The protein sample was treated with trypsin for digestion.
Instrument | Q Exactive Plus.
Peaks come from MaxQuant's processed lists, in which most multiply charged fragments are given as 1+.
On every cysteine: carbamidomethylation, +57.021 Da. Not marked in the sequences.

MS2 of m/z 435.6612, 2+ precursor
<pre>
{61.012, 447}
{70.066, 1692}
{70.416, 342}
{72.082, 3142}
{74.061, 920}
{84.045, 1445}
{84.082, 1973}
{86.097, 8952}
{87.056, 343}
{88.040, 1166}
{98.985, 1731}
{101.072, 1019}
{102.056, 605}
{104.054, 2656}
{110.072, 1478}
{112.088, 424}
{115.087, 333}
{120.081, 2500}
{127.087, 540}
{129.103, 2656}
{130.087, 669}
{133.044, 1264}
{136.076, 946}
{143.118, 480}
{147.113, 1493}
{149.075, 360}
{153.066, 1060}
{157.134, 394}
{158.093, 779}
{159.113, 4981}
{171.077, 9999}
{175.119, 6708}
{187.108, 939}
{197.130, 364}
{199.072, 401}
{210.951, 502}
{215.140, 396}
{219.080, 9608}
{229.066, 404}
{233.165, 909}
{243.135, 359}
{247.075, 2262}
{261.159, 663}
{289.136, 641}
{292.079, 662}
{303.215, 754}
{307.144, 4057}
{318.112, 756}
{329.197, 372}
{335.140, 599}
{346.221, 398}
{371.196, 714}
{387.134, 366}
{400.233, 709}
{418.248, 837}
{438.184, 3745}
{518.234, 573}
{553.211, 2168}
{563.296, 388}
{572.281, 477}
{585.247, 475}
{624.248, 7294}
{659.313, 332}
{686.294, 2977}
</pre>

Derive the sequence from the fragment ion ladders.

The 2+ precursor at m/z 435.6612 corresponds to a neutral mass of 869.308 Da.

Start at 19.018 (water plus a proton) and follow the y series from the C-terminus:
y1 147.113: +128.095 = K
y2 307.144: +160.031 = C(+57.02)
y3 438.184: +131.040 = M
y4 553.211: +115.027 = D
y5 624.248: +71.037 = A
Final y -> MH+: 246.07 = a gap, perhaps D + M

Beginning at a proton (1.007), read the b ions from the N-terminus:
b2 247.075: +246.068 = a gap, perhaps D + M
b3 318.112: +71.037 = A

That gives [gap 246.068]ADMCK; these steps do not settle the rest.

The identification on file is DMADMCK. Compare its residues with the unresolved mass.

DM weighs 246.067, for the gap of 246.068.
Total: 869.308 Da calculated, 869.308 Da from the precursor.

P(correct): 0.99
Fragment annotation:
mz,ion
84.082,immonium K-17
88.040,a1
104.054,immonium M
129.103,y1-18
130.087,y1-17
133.044,immonium C(cam)
147.113,y1
219.080,a2
229.066,b2-18
247.075,b2
289.136,y2-18
307.144,y2
318.112,b3
438.184,y3
553.211,y4
624.248,y5